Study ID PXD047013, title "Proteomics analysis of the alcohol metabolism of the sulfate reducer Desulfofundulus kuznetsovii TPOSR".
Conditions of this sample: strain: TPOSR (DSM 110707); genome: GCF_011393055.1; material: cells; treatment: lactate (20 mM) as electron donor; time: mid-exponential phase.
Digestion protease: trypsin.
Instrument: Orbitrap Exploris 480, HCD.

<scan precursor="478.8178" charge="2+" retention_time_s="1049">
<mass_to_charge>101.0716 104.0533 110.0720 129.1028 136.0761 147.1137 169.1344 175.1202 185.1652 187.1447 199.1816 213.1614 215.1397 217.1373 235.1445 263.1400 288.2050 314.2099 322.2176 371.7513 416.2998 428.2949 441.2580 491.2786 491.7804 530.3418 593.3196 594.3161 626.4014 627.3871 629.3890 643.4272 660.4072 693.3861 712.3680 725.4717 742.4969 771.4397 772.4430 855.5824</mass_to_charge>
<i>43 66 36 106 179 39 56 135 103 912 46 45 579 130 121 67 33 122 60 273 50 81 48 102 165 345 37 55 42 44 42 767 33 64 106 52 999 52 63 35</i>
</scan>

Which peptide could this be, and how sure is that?
TLVLNKLR [99%]

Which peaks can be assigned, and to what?
175.12 y1, 185.17 internal LV-CO, 187.14 a2, 213.16 internal LV, 215.14 b2, 288.21 y2, 314.21 b3, 322.22 y5^2+, 371.75 y6^2+, 416.30 y3, 428.29 y7^2+, 530.34 y4, 626.40 y5-NH3, 643.43 y5, 725.47 y6-NH3, 742.50 y6, 855.58 y7

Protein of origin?
Chaperonin GroEL (groL, A0A6N7INE3, Desulfofundulus thermobenzoicus), residues 260 to 267 (shared; other genes: 1).

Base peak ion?
Ion y6 is the peak at m/z 742.4969: the last 6 residues (VLNKLR), charge 1+.

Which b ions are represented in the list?
b2 and b3.

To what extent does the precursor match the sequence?
Calculated m/z 478.8162 implies an error of +3.3 ppm.